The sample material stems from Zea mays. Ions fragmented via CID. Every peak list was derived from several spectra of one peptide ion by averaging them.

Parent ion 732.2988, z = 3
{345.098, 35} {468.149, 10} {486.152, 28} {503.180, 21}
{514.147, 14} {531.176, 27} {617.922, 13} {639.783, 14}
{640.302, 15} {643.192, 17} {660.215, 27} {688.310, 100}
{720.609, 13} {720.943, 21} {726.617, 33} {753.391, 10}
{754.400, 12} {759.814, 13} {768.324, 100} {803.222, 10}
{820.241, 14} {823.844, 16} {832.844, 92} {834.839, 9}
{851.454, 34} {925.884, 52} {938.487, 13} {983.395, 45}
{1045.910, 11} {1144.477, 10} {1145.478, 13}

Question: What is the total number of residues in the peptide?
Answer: A total of 17 residues.

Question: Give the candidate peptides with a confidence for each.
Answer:
#1 DNDWEC(cam)PNC(cam)HNINFGFR [0.99]

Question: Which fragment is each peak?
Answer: 768.324 (y12 2+), 688.310 (y11 2+), 832.844 (y13 2+), 925.884 (y14 2+), 983.395 (y15 2+), 345.098 (b3), 726.617 (precursor-NH3 3+), 531.176 (b4), 660.215 (b5), 503.180 (a4), 643.192 (b5-NH3), 823.844 (y13-H2O 2+), 820.241 (b6), 639.783 (y10 2+), 514.147 (b4-NH3), 759.814 (y12-NH3 2+), 803.222 (b6-NH3), 753.391 (y6)

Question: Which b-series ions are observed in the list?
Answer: b3, b4, b5 and b6.

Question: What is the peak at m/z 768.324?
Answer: The ion observed at m/z 768.324 is y12 2+. It represents the last 12 residues (CPNCHNINFGFR), charge 2+.

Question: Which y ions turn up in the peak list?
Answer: y6, y10, y11, y12, y13, y14 and y15.

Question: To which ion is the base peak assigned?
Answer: The peak at m/z 768.324 comes from y12 2+, that is, the last 12 residues (CPNCHNINFGFR), charge 2+.